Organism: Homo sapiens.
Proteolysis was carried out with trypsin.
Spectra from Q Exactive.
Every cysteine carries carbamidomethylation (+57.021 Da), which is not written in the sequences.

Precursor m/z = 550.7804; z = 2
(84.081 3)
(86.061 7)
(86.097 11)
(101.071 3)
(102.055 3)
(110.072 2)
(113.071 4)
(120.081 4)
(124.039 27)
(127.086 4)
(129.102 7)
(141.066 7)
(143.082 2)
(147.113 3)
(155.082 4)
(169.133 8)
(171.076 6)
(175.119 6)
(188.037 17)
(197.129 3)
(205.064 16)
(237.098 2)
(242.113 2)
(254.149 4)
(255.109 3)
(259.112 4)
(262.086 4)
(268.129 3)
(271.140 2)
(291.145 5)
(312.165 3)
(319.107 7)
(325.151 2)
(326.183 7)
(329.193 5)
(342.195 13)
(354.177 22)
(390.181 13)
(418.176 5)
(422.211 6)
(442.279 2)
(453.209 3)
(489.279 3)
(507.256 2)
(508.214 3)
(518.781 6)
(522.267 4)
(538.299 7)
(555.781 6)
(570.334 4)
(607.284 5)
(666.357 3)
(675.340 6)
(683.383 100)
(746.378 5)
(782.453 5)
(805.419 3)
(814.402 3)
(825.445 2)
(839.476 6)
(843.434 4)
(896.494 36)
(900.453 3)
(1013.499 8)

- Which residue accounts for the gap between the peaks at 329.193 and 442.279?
  The gap amounts to 113.086; the matching residue is leucine or isoleucine (L/I) at residue mass 113.084.

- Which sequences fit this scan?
  1) GM[Oxidation]GGVP[Oxidation]GALGPR, 90%

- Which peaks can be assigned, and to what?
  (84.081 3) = ?
(86.061 7) = ?
(86.097 11) = imm L/I
(101.071 3) = ?
(102.055 3) = ?
(110.072 2) = ?
(113.071 4) = ?
(120.081 4) = ?
(124.039 27) = ?
(127.086 4) = GP-CO internal
(129.102 7) = ?
(141.066 7) = b2-CH4SO+
(143.082 2) = P[Oxidation]G-CO internal
(147.113 3) = ?
(155.082 4) = GP internal
(169.133 8) = ?
(171.076 6) = P[Oxidation]G internal
(175.119 6) = y1+
(188.037 17) = ?
(197.129 3) = ?
(205.064 16) = b2+
(237.098 2) = ?
(242.113 2) = P[Oxidation]GA internal
(254.149 4) = ?
(255.109 3) = b4-CH4SO+
(259.112 4) = ?
(262.086 4) = b3+
(268.129 3) = ?
(271.140 2) = ?
(291.145 5) = ?
(312.165 3) = y3-NH3+
(319.107 7) = b4+
(325.151 2) = ?
(326.183 7) = ?
(329.193 5) = y3+
(342.195 13) = y7++
(354.177 22) = b5-CH4SO+
(390.181 13) = a5+
(418.176 5) = b5+
(422.211 6) = ?
(442.279 2) = y4+
(453.209 3) = ?
(489.279 3) = ?
(507.256 2) = ?
(508.214 3) = ?
(518.781 6) = prec-CH4SO++
(522.267 4) = y11++
(538.299 7) = ?
(555.781 6) = ?
(570.334 4) = y6+
(607.284 5) = ?
(666.357 3) = y7-NH3+
(675.340 6) = ?
(683.383 100) = y7+
(746.378 5) = ?
(782.453 5) = y8+
(805.419 3) = ?
(814.402 3) = ?
(825.445 2) = ?
(839.476 6) = y9+
(843.434 4) = ?
(896.494 36) = y10+
(900.453 3) = ?
(1013.499 8) = ?

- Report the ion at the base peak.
  It is y7+ at m/z 683.383: the last 7 residues (PGALGPR), charge 1+.

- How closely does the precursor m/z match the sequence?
  Expected m/z 550.7795; deviation +1.7 ppm.

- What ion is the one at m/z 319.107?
  m/z 319.107 is b4+: the first 4 residues (GMGG), charge 1+.